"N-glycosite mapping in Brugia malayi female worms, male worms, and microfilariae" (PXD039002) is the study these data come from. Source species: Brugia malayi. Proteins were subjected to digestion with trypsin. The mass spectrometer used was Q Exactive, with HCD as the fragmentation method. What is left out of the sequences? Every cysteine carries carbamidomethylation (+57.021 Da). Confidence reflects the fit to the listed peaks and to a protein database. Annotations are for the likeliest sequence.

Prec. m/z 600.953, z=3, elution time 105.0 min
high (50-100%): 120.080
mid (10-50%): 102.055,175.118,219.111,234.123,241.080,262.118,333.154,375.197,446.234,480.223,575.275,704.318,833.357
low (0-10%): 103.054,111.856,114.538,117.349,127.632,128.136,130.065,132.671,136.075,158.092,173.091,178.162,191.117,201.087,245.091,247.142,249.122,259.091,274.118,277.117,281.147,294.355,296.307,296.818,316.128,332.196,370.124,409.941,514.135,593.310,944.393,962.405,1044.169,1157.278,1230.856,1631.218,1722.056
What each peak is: y1 175.118, y3 375.197, y4 446.234, y5 575.275, y6 704.318, y7 833.357, y8 962.405, b2 262.118, b3 333.154, b4 480.223, b5 593.310, y1-NH3 158.092, y8-H2O 944.393, b2-NH3 245.091, b3-NH3 316.128, a2 234.123, internal EA-CO 173.091, internal FA-CO 191.117, internal EA 201.087, internal FA 219.111, internal EE-H2O 241.080, internal VF 247.142, internal FE-CO 249.122, internal EE 259.091, internal FE 277.117, internal AFI 332.196, immonium E 102.055, immonium F 120.080
First choice: NFAFIVFEEEEAAER
Posterior probability: 99%
Modifications: none | Molecular formula: C82H117N19O27 | Explained intensity: 83% | Cleavages seen: 11 of 14 | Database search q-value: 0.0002 | Source protein: BMA-SQD-1 (bma-sqd-1, A0A0K0JQX1) | Precursor neutral mass: 1799.837 Da | Residues whose order the peaks leave open: N1-F2, V6-F7, A13-E14